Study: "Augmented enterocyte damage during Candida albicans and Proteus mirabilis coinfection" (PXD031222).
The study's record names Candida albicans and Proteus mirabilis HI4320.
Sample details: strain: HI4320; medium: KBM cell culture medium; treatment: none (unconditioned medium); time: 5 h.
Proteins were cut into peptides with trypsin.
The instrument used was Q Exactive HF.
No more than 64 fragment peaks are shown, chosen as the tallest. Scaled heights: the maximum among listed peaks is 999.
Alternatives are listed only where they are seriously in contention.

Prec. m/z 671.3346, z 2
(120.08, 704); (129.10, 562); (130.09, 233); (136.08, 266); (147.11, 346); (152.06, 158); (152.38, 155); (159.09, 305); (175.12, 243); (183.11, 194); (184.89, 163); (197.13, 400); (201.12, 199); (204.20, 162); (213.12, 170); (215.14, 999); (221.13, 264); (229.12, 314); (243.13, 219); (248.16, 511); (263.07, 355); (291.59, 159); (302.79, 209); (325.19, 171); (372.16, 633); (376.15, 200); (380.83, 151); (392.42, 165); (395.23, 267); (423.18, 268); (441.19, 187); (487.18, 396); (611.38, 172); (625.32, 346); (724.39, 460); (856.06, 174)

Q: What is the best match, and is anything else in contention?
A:
  ELM(+15.99)DLVETFTK [near certain, 99%]

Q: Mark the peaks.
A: 120.08: immonium F; 129.10: y1-H2O; 130.09: y1-NH3; 147.11: y1; 201.12: DL-CO internal; 215.14: a2; 229.12: DL internal; 243.13: b2; 248.16: y2; 263.07: M(+15.99)D internal; 372.16: b3-H2O; 395.23: y3; 487.18: b4-H2O; 625.32: y5; 724.39: y6

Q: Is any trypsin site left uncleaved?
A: Missed sites: 0.

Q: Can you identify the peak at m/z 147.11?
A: The peak at m/z 147.11 is y1: the last residue (K), charge 1+.

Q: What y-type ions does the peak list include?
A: y1, y2, y3, y5 and y6.